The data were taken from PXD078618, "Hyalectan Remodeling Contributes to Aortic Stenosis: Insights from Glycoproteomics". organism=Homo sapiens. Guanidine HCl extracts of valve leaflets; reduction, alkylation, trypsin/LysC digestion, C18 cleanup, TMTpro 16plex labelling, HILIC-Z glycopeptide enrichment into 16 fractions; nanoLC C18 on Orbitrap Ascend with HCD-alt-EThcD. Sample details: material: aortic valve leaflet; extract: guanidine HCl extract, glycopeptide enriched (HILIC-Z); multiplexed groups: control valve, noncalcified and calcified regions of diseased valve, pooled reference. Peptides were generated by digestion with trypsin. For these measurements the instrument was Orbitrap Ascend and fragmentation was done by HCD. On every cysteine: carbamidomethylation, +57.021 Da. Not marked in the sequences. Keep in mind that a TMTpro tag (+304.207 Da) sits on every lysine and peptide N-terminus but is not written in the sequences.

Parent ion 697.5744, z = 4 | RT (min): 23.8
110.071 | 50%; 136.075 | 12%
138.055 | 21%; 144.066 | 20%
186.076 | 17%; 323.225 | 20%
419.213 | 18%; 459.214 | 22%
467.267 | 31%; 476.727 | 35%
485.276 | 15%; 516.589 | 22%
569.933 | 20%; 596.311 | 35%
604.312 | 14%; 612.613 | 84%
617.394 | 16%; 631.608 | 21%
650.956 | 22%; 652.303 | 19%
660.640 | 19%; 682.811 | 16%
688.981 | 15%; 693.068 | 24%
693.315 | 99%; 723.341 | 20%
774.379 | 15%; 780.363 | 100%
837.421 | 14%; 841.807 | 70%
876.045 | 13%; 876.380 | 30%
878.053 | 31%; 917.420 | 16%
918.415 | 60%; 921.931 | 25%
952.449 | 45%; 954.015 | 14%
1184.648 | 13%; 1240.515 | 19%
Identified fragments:
- 652.303: y5
- 723.341: y6 +A
- 780.363: y7 +G
- 917.420: y8 +H
- 459.214: y8 2+
- 1240.515: y10 +CY
- 918.415: y15 2+
- 612.613: y15 3+
- 650.956: y16 3+ +D
- 837.421: b4
- 419.213: b4 2+
- 952.449: b5 +D
- 476.727: b5 2+
- 604.312: b7 2+ +VR
- 774.379: b10 2+ +PQD
- 516.589: b10 3+
- 569.933: b11 3+ +C
- 688.981: b14 3+ +YHG
- 693.068: precursor-H2O 4+
- 693.315: precursor-NH3 4+
- 110.071: H immonium
- 136.075: Y immonium
Ranked matches:
#1 RCTDDVRPQDCYHGAGEQYR | probable, 90%
Elemental formula: C108[13C]7H176N36[15N]2O39S2; Calculated mass: 2786.2574 Da; Precursor mass error: +4.0 ppm; Matched intensity: 64%; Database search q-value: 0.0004; Neutral mass: 2786.268 Da